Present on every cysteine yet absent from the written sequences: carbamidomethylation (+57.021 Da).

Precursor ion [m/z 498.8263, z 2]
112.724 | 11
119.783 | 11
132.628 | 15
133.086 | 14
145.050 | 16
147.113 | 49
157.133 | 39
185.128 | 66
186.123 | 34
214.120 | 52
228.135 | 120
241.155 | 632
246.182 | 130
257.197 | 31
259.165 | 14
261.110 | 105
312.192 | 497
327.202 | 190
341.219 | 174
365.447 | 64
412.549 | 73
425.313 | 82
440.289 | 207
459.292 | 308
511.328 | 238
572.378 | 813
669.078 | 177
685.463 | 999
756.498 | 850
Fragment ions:
685.463 → y6
572.378 → y5
312.192 → b3
147.113 → y1
Candidate: TPLIKLSPK
How sure: more likely than not, 70%
Other contenders: something else, less likely, 30%

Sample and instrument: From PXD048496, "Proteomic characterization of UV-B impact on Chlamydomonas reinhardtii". The sample material stems from Chlamydomonas reinhardtii. Conditions of this sample: material: cells, membrane-enriched pellet; treatment: UV-B; time: 16 h; medium: High Salt Medium. Enzymatic digestion was performed using trypsin. Instrument | Q Exactive HF.